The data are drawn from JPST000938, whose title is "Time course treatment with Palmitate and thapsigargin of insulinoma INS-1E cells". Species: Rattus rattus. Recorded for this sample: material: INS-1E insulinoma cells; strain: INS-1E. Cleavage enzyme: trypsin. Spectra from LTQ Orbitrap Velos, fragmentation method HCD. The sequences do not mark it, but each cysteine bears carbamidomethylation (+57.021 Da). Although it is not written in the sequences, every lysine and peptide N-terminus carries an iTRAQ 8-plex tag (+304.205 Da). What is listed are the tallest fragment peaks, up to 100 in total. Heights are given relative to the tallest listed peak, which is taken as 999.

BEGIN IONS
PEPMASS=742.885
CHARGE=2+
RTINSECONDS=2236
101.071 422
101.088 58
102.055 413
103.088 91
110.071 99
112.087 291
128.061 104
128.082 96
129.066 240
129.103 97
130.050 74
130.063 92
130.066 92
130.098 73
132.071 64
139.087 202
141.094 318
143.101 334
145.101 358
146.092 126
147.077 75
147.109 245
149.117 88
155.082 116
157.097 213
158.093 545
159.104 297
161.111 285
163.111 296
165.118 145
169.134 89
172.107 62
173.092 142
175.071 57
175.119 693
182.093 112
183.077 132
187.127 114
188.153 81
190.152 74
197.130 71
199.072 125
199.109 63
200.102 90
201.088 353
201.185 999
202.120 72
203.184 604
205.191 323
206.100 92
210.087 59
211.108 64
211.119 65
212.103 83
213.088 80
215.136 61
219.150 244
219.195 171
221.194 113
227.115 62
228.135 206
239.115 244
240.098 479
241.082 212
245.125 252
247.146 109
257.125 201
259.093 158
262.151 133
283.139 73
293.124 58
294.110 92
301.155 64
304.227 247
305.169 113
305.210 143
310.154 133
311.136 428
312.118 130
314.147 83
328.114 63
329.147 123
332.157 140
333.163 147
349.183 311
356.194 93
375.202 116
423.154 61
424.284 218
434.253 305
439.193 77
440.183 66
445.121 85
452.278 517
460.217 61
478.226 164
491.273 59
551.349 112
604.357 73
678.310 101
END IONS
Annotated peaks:
101.071  immonium Q
102.055  immonium E
112.087  immonium R-NH3
158.093  y1-NH3
175.119  y1
245.125  y2-NH3
262.151  y2
305.210  intact tag
332.157  y3-NH3
349.183  y3
424.284  a1
452.278  b1
460.217  y4-H2O
478.226  y4
551.349  b2
678.310  y6
Peptide: FVQQAEESSR
Confidence: 99%
PTMs: only the fixed ones
Calculated mass: 1483.7574 Da
Explained intensity: 25%
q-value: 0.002
Source protein: Peroxisomal membrane protein PEX13 (Pex13, D4A2Y9)
Protein positions: 118-127
Precursor neutral mass: 1483.755 Da